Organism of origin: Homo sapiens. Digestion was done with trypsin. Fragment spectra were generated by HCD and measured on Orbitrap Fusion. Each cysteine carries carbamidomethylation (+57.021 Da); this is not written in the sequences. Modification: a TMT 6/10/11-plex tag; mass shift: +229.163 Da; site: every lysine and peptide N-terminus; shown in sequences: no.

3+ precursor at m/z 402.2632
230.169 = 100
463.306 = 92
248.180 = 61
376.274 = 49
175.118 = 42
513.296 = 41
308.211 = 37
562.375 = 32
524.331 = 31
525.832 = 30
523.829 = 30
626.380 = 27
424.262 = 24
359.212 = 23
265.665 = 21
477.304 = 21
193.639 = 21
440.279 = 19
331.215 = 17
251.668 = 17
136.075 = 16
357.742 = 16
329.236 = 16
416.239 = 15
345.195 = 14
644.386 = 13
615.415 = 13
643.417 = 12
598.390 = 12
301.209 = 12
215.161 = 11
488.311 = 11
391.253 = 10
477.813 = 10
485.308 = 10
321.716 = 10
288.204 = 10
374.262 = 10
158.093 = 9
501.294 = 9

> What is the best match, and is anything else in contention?
RGSIVSK (firm, 99%)

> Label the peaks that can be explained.
* 193.639 = b1(2+)
* 230.169 = whole tag
* 265.665 = b3(2+)
* 376.274 = y1
* 463.306 = y2
* 513.296 = b3-17
* 562.375 = y3
* 626.380 = b4-17

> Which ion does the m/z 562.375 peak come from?
m/z 562.375 corresponds to y3, i.e. the last 3 residues (VSK), charge 1+.

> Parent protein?
Phosphoribosyl pyrophosphate synthase-associated protein 2 (PRPSAP2, O60256), residues 122 to 128.